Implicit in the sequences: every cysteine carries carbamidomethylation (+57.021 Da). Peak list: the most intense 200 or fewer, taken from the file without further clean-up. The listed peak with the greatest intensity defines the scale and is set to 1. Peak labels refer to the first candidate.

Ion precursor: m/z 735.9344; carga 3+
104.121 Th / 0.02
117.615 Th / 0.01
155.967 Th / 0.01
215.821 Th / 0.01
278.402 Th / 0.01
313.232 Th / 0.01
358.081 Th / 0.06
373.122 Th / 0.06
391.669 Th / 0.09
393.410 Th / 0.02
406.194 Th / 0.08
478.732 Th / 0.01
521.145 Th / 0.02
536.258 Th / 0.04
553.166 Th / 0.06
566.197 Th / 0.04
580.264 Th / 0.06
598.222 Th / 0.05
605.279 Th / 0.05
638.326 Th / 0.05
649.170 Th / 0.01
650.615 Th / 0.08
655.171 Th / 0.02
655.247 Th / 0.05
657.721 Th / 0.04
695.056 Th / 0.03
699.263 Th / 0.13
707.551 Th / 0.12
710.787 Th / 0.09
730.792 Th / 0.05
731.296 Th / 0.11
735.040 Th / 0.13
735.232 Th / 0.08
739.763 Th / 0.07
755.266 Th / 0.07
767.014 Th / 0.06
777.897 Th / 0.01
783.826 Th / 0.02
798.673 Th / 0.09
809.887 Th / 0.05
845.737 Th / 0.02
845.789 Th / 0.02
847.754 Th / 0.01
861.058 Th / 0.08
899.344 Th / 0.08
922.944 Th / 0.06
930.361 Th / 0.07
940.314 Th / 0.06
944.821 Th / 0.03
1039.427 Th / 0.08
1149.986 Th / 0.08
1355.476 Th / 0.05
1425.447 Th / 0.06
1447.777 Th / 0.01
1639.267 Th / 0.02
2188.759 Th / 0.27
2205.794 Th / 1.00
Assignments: b6 = 598.222, y10^2 = 755.266, b8 = 940.314, b11 = 1425.447, prec = 2205.794
ID: DGSSNHVY[Phospho]NY[Phospho]QPCDHPR (prob. 90%)
Modified residues: phosphorylation on Y8 and phosphorylation on Y10 | Elemental formula: C85H122N28O36P2S | Precursor mass error: +1.9 ppm | Cleavages seen: 4 of 16 | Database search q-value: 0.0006 | Source protein: Histone-lysine N-methyltransferase EZH2 (EZH2, Q15910) | Neutral mass: 2204.781 Da | Residues whose order the peaks leave open: D1-H6, N9-Q11, P12-R17

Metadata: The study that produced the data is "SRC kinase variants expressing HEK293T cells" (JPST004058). Sample species: Homo sapiens. Conditions of this sample: strain: HEK293T; material: cell lysate; extract: TiO2 phosphopeptide enrichment. Enzyme used for proteolysis: trypsin.